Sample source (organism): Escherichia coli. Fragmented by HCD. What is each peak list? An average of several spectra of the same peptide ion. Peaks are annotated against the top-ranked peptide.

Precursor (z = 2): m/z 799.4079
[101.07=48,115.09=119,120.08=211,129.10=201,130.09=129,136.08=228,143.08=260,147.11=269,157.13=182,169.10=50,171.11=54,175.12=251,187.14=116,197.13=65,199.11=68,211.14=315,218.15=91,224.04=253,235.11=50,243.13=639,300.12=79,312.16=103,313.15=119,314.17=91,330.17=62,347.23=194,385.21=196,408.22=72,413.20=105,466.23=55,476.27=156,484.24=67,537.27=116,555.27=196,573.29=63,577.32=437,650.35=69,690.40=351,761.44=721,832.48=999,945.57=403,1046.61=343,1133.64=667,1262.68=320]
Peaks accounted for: 147.11 -> y1 +K | 347.23 -> y3 +SL | 476.27 -> y4 +E | 577.32 -> y5 +T | 690.40 -> y6 +I | 761.44 -> y7 +A | 832.48 -> y8 +A | 945.57 -> y9 +L | 1046.61 -> y10 +T | 1133.64 -> y11 +S | 143.08 -> b2 +AA | 129.10 -> y1-H2O | 130.09 -> y1-NH3 | 115.09 -> a2 | 312.16 -> int ESL-H2O | 330.17 -> int ESL
Candidate peptides:
1. AALE[+79.9663]STLAAITESLK (prob. 99%)
Modified residues: phosphorylation on E4
From protein: DNA-binding protein HU-alpha (hupA, P0ACF0)
Organism: Escherichia coli
Order taken from the database: L3-E4, S13-L14